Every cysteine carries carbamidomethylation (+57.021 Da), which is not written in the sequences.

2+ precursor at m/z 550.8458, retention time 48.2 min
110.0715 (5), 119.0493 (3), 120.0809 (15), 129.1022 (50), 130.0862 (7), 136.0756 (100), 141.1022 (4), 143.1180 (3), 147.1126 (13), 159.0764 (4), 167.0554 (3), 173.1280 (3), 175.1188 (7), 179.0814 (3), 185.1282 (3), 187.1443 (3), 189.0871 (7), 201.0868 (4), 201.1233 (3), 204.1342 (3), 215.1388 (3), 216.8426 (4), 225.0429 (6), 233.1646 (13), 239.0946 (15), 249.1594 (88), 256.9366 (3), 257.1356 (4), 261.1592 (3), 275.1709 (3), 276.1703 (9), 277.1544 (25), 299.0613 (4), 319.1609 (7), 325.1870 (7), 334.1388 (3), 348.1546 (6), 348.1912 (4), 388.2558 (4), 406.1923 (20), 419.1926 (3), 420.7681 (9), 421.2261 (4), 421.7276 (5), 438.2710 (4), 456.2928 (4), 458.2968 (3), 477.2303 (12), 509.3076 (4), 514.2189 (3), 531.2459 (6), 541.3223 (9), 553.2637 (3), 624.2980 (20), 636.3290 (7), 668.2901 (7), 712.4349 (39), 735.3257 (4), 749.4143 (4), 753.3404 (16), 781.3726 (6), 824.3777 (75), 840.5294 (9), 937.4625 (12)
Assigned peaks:
- 147.1126: y1
- 204.1342: y2
- 275.1709: y3
- 388.2558: y4
- 712.4349: y7
- 840.5294: y8
- 420.7681: y8^2+
- 261.1592: b2
- 129.1022: y1-H2O
- 130.0862: y1-NH3
- 233.1646: a2
- 120.0809: imm. F
Best hit: LFKPVQLAGK, 0.99
Mods: none; Formula: C53H89N13O12; Monoisotopic mass: 1099.6754 Da; Share of listed intensity explained: 23%; Backbone bonds with an ion: 6 of 9; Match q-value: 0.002; Protein match: NADH:flavin oxidoreductase/12-oxophytodienoate reductase (A0A0F7SNM4); Residues: 29-38; Organism: Phaffia rhodozyma; Order not fixed by the main ion series: L1-F2, P4-Q6
Further peaks fit a co-eluting peptide: YLAEFASGDK, 2+, precursor 550.77. Ions: b2 277.1544, y3 319.1609, b3 348.1912, y4 406.1923, b4 477.2303, b5 624.2980, y7 753.3404, y8 824.3777, y9 937.4625

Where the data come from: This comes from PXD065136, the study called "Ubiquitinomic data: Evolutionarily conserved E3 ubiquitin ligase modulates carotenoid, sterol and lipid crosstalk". Sample source (organism): Phaffia rhodozyma. The study asks how the E3 ubiquitin ligase PTR1 regulates carotenoid, sterol and lipid metabolism in the astaxanthin-producing yeast Xanthophyllomyces dendrorhous. Ubiquitinated peptides from wild-type strain CBS 6938 cells were compared with those from a PTR1-disrupted mutant. Sample details: strain: CBS 6938; material: cells; time: 12 h culture; extract: K-ε-GG ubiquitin remnant peptide enrichment. enzyme=trypsin. Run on Q Exactive HF-X, fragmented with HCD.